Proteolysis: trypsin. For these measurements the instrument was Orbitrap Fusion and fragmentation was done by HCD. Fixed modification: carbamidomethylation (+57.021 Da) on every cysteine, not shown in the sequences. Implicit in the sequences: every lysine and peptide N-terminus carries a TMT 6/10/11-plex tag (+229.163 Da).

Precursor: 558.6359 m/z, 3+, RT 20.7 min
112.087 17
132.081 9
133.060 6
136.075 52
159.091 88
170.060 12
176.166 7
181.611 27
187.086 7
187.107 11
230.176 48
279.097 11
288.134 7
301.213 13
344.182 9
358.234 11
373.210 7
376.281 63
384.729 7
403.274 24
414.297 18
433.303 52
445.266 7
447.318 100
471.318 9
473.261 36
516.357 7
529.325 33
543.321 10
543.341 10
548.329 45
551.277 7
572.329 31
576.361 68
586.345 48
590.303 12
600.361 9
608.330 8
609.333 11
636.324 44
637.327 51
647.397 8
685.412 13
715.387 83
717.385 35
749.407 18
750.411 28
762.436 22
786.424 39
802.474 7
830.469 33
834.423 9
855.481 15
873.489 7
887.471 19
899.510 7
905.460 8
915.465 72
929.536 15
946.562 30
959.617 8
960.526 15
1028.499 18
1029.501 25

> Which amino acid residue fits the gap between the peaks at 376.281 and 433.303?
The residue matching the gap of 57.022 is glycine (G), residue mass 57.021.

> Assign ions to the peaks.
  136.075 Imm-Y
  373.210 y5-17(2+)
  376.281 y1
  433.303 y2
  445.266 a3
  473.261 b3
  548.329 y3
  608.330 a4
  636.324 b4
  647.397 y4
  749.407 b5
  762.436 y5

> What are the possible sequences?
DGAYLYDVDGK, very high